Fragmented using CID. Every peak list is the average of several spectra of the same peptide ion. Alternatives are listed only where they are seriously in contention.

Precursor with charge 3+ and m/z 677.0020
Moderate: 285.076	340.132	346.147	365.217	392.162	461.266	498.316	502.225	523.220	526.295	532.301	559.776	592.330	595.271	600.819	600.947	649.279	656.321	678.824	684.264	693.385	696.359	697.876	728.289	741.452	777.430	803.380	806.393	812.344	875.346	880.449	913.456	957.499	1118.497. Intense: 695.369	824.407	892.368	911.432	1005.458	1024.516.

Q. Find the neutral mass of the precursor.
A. 2027.984 Da = 3 × (m/z − 1.00728).

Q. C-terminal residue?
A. That is lysine (K).

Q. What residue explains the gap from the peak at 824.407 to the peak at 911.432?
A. Difference 87.025, in line with serine (S) (residue mass 87.032).

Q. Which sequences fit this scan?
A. WDSLFNELLSEYALSGGK
Confidence in the match: 99%

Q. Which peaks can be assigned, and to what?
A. 461.27 y5 | 502.23 b4 | 532.30 y6 | 649.28 b5 | 695.37 y7 | 806.39 y8-H2O | 824.41 y8 | 875.35 b7-NH3 | 892.37 b7 | 911.43 y9 | 913.46 y17-NH3++ | 1005.46 b8 | 1024.52 y10